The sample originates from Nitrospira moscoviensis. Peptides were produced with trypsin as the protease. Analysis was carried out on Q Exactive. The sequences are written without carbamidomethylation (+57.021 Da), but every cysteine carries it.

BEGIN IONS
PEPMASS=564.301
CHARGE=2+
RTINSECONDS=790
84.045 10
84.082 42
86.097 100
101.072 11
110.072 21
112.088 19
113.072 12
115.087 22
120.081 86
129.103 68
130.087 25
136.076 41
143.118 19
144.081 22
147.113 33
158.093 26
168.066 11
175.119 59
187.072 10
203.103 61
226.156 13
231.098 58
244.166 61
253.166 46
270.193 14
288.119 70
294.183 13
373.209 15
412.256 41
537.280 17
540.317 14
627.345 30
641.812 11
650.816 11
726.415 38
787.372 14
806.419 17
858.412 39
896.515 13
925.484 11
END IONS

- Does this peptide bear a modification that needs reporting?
  Modifications to report: none.

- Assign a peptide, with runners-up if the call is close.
  LRASYGTGFR
Assignment confidence: 99%

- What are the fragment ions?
  y1 at 175.119, y5 at 537.280, y7 at 787.372, y8 at 858.412, b2 at 270.193, b8 at 806.419, y1-NH3 at 158.093, b2-NH3 at 253.166, immonium L/I at 86.097, immonium R-NH3 at 112.088, immonium F at 120.081, immonium Y at 136.076

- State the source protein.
  Putative Vitamin B12 transporter BtuB (NITMOv2_1830, A0A0K2GBC1), residues 448 to 457.

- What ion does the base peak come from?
  m/z: 86.097 | Ion: immonium L/I | Description: the immonium ion of leucine or isoleucine